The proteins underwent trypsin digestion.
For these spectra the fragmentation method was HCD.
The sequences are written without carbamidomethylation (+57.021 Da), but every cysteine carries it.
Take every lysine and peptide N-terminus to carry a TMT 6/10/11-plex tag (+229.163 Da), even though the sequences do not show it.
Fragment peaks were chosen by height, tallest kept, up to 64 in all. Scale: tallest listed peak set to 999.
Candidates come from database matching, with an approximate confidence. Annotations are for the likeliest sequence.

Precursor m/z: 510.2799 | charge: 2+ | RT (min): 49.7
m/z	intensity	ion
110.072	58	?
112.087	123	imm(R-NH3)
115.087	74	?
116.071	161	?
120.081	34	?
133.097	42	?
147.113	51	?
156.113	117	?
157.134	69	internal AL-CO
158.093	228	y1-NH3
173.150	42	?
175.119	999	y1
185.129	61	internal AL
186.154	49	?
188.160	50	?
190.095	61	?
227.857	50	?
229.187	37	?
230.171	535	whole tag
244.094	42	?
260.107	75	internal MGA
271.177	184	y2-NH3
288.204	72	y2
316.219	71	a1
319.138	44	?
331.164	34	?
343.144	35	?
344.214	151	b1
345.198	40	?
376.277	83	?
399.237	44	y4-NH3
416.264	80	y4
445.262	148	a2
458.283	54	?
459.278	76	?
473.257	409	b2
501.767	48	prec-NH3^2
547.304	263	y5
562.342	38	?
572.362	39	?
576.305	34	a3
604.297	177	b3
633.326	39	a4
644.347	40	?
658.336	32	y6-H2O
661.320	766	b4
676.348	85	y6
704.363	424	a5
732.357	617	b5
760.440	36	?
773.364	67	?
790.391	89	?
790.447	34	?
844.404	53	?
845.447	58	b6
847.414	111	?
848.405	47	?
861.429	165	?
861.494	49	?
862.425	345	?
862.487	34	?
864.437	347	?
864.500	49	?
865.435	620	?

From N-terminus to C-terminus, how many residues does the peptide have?
Residue count: 7.

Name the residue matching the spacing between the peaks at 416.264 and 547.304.
Between the peaks lies a gap of 131.040, matching methionine (M), for which the residue mass is 131.040.

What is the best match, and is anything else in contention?
NEMGALR (high)

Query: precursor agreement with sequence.
Theoretical m/z 510.2789; mass error +2.0 ppm.